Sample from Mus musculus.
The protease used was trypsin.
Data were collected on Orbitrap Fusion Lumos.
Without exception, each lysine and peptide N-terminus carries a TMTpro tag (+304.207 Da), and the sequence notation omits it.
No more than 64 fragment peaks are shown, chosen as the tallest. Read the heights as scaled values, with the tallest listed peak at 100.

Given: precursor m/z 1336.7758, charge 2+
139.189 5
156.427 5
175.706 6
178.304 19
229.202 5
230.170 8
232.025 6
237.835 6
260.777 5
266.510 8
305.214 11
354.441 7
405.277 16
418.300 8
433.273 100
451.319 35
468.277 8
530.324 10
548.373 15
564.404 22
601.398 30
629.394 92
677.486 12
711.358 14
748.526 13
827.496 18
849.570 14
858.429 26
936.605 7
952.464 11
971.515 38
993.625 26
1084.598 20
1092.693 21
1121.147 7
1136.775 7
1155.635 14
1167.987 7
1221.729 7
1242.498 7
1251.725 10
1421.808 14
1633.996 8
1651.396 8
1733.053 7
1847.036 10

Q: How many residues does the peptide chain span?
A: Residue count: 20.

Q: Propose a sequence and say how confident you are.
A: QPVPTPDLVEAEVGSTALLK 99%

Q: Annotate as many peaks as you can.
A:
451.32	y1
564.40	y2
677.49	y3
748.53	y4
849.57	y5
936.61	y6
993.63	y7
1092.69	y8
1221.73	y9
1421.81	y11
433.27	b1
530.32	b2
629.39	b3
827.50	b5
1251.73	b9
405.28	a1
601.40	a3
305.21	intact tag

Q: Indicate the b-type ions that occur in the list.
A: b1, b2, b3, b5 and b9.